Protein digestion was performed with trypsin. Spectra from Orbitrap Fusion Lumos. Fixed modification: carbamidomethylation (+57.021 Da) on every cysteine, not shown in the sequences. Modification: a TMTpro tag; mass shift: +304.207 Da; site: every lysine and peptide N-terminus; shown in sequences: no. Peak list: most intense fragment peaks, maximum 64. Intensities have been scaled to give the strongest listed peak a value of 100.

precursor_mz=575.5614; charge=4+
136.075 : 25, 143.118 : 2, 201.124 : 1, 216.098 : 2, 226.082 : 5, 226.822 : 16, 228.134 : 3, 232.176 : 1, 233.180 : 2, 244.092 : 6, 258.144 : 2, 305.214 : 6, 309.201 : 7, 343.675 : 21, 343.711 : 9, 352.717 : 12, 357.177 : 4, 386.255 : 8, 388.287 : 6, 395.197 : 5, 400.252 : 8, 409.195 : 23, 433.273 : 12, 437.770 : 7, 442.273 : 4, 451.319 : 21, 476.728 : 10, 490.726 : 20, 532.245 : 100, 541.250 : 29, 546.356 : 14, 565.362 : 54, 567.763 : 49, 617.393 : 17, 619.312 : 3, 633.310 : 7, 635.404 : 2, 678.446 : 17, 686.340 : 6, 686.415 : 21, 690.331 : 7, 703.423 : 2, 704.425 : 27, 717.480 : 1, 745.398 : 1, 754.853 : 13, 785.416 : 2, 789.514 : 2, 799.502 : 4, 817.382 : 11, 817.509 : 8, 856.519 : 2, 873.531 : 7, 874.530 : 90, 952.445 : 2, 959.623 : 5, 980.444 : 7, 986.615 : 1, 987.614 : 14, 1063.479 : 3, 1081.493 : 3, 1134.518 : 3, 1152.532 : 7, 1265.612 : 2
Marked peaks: 451.319: y1, 565.362: y2, 678.446: y3, 442.273: b1, 686.340: b3, 343.675: b3^2, 817.382: b4, 409.195: b4^2, 980.444: b5, 490.726: b5^2, 1081.493: b6, 541.250: b6^2, 1152.532: b7, 1265.612: b8, 633.310: b8^2, 690.331: b9^2, 754.853: b10^2, 1063.479: b6-18, 532.245: b6-18^2, 1134.518: b7-18, 567.763: b7-18^2, 952.445: a5, 216.098: internal NE-28, 226.082: internal NE-18, 228.134: internal IN, 244.092: internal NE, 357.177: internal INE, 136.075: Y immonium, 305.214: cleaved tag
Likeliest peptide: HEDMYTAINELINK (confidence 99%)
Modified residues: only the fixed ones
Chemical formula: C89[13C]14H165N21[15N]4O31S
Mass error: -0.4 ppm
Precursor neutral mass: 2298.216 Da
Residues whose order the peaks leave open: E2-D3